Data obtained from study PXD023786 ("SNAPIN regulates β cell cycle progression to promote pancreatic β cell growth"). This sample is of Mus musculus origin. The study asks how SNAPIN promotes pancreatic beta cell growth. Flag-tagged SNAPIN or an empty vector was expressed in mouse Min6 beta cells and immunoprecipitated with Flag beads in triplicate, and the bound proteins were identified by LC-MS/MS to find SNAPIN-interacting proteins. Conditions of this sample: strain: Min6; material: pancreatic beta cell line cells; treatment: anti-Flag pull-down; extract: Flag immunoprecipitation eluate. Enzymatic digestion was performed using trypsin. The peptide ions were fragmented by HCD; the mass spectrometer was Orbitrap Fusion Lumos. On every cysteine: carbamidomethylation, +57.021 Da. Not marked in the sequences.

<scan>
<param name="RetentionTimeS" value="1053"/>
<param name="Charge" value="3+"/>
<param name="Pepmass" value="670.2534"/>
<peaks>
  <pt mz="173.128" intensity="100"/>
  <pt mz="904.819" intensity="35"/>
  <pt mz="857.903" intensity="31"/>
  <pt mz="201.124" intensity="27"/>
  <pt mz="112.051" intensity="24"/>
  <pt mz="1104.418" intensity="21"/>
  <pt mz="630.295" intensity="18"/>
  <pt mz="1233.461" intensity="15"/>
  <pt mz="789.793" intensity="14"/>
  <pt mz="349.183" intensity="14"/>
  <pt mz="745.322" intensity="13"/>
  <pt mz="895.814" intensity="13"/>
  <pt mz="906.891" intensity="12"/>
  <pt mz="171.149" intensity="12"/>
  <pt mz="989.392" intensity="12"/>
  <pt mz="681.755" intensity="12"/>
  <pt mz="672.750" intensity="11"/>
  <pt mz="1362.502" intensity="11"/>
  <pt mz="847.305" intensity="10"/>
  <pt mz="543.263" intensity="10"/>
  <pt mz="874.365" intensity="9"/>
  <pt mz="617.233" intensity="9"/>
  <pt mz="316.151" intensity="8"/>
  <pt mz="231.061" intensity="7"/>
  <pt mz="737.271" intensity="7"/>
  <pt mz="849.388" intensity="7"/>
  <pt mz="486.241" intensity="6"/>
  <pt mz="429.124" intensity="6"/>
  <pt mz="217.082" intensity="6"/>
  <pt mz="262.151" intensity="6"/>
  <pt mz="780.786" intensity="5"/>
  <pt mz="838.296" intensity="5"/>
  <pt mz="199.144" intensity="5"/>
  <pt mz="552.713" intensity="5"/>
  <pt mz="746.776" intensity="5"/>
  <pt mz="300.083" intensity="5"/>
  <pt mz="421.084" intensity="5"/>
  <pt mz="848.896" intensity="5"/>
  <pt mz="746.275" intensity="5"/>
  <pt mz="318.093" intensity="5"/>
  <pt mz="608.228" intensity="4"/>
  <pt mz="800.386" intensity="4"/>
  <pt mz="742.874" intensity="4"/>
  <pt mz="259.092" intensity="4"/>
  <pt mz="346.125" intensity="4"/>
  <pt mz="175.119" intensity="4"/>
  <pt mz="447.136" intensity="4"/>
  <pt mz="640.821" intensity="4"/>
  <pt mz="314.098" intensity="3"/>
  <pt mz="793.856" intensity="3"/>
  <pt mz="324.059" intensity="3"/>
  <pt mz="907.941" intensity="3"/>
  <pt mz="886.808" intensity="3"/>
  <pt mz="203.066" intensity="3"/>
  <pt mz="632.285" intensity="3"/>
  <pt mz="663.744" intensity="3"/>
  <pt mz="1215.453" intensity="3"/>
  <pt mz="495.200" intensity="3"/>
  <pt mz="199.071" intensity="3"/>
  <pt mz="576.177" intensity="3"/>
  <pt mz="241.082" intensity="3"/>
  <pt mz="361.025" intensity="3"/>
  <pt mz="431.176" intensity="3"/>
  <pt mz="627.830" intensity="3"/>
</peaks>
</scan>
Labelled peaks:
- a2, 173.13
- y1, 175.12
- int. SE-H2O, 199.07
- b2, 201.12
- int. DS, 203.07
- int. SE, 217.08
- int. DD, 231.06
- int. EE-H2O, 241.08
- int. EE, 259.09
- y2, 262.15
- int. DDS-H2O, 300.08
- b3, 316.15
- int. DDS, 318.09
- int. SEE, 346.13
- y3, 349.18
- b4, 431.18
- int. DDSE, 447.14
- y4, 486.24
- y9^2, 495.20
- y5, 543.26
- y10^2, 552.71
- y11-H2O^2, 608.23
- y11^2, 617.23
- y6, 630.30
- y12-H2O^2, 672.75
- y12^2, 681.76
- y13-H2O^2, 737.27
- y7, 745.32
- y13^2, 746.28
- y13^2+i, 746.78
- y14-H2O^2, 780.79
- y14^2, 789.79
- y15-H2O^2, 838.30
- y15^2, 847.31
- y8, 874.37
- y16-H2O^2, 895.81
- y16^2, 904.82
- y9, 989.39
- y10, 1104.42
- y11-H2O, 1215.45
- y11, 1233.46
- y12, 1362.50
ID: SLDDSEEEDDEDSGHSSR
Estimated confidence: almost certain, 99%
PTMs: none; Mass error: -1.5 ppm; Share of listed intensity explained: 76%; Backbone bonds with an ion: 16 of 17; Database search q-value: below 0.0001; Source protein: Polycystin-2 (Pkd2, O35245)